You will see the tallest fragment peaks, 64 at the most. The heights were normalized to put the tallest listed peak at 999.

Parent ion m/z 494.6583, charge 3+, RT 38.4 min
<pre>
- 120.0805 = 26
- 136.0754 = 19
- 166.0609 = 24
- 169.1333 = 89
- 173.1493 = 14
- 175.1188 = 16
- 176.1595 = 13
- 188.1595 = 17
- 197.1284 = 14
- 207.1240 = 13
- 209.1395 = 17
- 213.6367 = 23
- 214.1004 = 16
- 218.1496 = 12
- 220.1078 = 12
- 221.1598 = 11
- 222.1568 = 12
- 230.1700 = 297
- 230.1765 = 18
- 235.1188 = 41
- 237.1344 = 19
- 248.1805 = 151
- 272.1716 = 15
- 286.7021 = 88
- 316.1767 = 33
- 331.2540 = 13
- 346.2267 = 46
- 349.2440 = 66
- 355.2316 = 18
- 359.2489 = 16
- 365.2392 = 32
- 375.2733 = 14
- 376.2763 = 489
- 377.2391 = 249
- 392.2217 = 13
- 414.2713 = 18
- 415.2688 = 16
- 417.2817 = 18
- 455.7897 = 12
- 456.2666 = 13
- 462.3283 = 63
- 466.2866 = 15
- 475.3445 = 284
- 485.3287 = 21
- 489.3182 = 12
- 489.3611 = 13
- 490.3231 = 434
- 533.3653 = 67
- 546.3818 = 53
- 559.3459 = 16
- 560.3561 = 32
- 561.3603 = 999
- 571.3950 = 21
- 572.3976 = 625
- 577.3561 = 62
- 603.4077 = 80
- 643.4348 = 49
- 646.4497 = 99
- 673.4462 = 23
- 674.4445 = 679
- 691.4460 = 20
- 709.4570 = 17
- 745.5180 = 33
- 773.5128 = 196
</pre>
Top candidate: [TMT6plex]-FLAIVHPVK[TMT6plex] 0.99
Calculated mass: 1480.9536 Da
Protein match: Uracil nucleotide/cysteinyl leukotriene receptor (Gpr17, Q09QM4)
Species: Rattus norvegicus
Neutral mass: 1480.953 Da
Peak labels:
imm(F): 120.0805
int(PV-CO): 169.1333
int(PV): 197.1284
int(HP-CO): 207.1240
int(VH-CO): 209.1395
tag ion: 230.1700
int(HP): 235.1188
int(VH): 237.1344
y3++: 286.7021
a1: 349.2440
y4++: 355.2316
y1-NH3: 359.2489
y1: 376.2763
b1: 377.2391
b6++: 455.7897
a2: 462.3283
y2: 475.3445
b2: 490.3231
a3: 533.3653
b3: 561.3603
y3: 572.3976
a4: 646.4497
b4: 674.4445
y4-H2O: 691.4460
y4: 709.4570
a5: 745.5180
b5: 773.5128

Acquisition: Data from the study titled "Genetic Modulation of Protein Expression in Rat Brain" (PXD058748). This one is from Rattus norvegicus. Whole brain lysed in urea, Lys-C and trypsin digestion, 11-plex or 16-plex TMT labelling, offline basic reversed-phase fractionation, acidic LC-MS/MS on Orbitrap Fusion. The sample: material: whole brain. Proteolytic enzyme: trypsin. How were the spectra acquired? On Orbitrap Fusion, using HCD.